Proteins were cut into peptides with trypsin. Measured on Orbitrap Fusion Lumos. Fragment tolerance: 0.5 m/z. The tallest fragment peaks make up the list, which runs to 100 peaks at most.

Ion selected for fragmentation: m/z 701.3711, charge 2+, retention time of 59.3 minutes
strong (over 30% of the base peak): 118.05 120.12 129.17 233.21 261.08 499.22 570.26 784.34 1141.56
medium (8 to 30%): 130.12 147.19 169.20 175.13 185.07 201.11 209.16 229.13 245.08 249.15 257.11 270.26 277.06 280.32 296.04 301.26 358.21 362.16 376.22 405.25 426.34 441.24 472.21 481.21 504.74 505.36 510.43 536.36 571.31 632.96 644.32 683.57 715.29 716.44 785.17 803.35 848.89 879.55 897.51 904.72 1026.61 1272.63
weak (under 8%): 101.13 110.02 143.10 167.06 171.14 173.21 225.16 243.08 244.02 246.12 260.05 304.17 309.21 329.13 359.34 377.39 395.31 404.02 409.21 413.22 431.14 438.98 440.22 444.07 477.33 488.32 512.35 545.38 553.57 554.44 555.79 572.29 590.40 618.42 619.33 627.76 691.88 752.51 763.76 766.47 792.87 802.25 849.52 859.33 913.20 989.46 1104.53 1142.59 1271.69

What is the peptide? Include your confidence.
FLDELTLAHSQK (prob. 0.99)

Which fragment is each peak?
110.02 [Imm-H] | 129.17 [y1-H2O] | 147.19 [y1] | 233.21 [a2] | 243.08 [b2-H2O] | 257.11 [y2-H2O] | 261.08 [b2] | 358.21 [b3-H2O] | 359.34 [b3-H2O M+1] | 362.16 [y3] | 376.22 [b3] | 377.39 [b3 M+1] | 477.33 [a4] | 481.21 [y4-H2O] | 499.22 [y4] | 570.26 [y5] | 590.40 [a5] | 618.42 [b5] | 627.76 [y11(2+)] | 766.47 [y7-H2O] | 784.34 [y7] | 785.17 [y7 M+1] | 897.51 [y8] | 1026.61 [y9] | 1141.56 [y10] | 1142.59 [y10 M+1]